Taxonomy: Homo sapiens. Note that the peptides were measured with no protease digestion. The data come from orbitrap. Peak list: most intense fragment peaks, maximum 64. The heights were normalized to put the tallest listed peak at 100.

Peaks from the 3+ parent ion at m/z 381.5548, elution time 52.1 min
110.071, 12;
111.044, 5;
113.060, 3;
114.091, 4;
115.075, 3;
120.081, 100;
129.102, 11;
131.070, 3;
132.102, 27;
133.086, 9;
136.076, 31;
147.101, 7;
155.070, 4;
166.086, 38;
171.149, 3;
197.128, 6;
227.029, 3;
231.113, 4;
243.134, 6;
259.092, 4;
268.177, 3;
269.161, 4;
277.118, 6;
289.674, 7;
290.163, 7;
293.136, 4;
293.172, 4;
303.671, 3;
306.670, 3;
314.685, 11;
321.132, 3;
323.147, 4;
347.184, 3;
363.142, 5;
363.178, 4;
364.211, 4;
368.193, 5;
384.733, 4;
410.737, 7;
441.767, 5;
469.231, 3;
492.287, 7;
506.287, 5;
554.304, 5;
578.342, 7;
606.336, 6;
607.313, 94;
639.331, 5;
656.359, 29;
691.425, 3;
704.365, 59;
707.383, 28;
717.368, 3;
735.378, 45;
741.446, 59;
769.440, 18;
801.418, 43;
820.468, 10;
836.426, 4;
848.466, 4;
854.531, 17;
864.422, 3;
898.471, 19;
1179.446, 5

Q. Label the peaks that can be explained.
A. 132.102 -> y1 +I, 607.313 -> b4, 704.365 -> b5 +P, 801.418 -> b6 +P, 898.471 -> b7 +P, 114.091 -> y1-H2O, 136.076 -> immonium Y

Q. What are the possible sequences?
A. RRMYPPPLI (confidence 0.98)

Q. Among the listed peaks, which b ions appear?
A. b4, b5, b6 and b7.

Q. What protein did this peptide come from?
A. WW domain binding protein VOPP1 (VOPP1, Q96AW1), residues 83 to 91.

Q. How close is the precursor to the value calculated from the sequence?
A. That is an error of -0.4 ppm, since the calculated m/z is 381.5549.